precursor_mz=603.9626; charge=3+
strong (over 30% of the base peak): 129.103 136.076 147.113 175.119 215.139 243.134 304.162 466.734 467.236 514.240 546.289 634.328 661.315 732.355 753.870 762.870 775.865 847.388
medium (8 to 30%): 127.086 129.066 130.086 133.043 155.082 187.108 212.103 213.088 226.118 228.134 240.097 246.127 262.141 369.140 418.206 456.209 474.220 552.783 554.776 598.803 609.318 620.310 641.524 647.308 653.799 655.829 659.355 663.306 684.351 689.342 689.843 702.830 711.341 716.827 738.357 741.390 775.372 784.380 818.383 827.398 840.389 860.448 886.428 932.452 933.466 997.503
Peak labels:
m/z 175.119: y(1)+ +R
m/z 304.162: y(2)+ +E
m/z 546.289: y(4)+ +IE
m/z 661.315: y(5)+ +D
m/z 732.355: y(6)+ +A
m/z 860.448: y(7)+ +K
m/z 997.503: y(8)+ +H
m/z 598.803: y(10)++ +AQ
m/z 634.328: y(11)++ +A
m/z 762.870: y(13)++ +EQ
m/z 827.398: y(14)++ +E
m/z 689.342: b(12)++
m/z 753.870: b(13)++ +E
m/z 818.383: b(14)++ +E
m/z 554.776: y(9)-NH3++
m/z 689.843: y(12)-NH3++
m/z 129.103: a(1)+
Best hit: [Carbamyl]-LEEQAAQHKADIEER (more likely than not, 70%)
Neutral mass: 1808.866 Da

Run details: Sample from Canis lupus lupus. The sample: material: periodontal ligament stem cells. Enzymatic digestion was performed using trypsin. Spectra were acquired on Q Exactive.